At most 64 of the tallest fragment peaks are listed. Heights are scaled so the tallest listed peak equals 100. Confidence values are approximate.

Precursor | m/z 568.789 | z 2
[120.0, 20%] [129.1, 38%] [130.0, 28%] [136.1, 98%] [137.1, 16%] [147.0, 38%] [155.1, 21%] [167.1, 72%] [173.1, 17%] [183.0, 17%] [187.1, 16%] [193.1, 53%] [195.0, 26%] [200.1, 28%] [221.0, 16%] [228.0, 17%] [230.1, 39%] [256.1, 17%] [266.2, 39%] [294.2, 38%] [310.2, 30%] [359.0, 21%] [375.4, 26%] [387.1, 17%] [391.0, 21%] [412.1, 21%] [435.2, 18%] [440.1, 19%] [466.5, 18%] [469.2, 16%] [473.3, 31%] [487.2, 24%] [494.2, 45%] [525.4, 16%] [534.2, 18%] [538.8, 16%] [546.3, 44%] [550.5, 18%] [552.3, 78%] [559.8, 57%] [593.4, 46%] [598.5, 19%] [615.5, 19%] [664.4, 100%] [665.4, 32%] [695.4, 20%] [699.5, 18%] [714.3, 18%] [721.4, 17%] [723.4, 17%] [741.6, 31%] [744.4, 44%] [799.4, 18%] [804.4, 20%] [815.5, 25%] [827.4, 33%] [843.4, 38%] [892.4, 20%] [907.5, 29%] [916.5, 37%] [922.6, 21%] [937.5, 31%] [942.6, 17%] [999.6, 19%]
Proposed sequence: H[+57.0215]VEAVAYYK [0.55]; else [+57.0215]-HVEAVAYYK [0.30]
These differ only in where the modification sits.
Protein match: Small glutamine-rich tetratricopeptide repeat-containing protein alpha (SGTA, O43765)
Precursor neutral mass: 1135.563 Da
What each peak is, taking the likeliest candidate:
147.0 y1
310.2 y2
473.3 y3
843.4 y7
942.6 y8
294.2 b2
494.2 b4
593.4 b5
664.4 b6
827.4 b7
129.1 y1-H2O
167.1 a1
266.2 a2
799.4 a7
559.8 precursor-H2O++
136.1 immonium Y
665.4 b6 13C

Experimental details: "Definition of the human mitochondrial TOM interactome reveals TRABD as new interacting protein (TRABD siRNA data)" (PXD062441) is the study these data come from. In terms of species, the sample is from Homo sapiens. Sample details: strain: HEK293 Flp-In T-REx; material: whole cell lysate; medium: SILAC DMEM high glucose with 10% dialyzed FBS; time: 72 h after siRNA transfection; silac mix: TRABD siRNA versus non-targeting siRNA. The peptides result from digestion with trypsin. Peptides were fragmented with HCD and the spectra were recorded on Orbitrap Ascend. The fragment scans are low resolution (about ±0.5 m/z).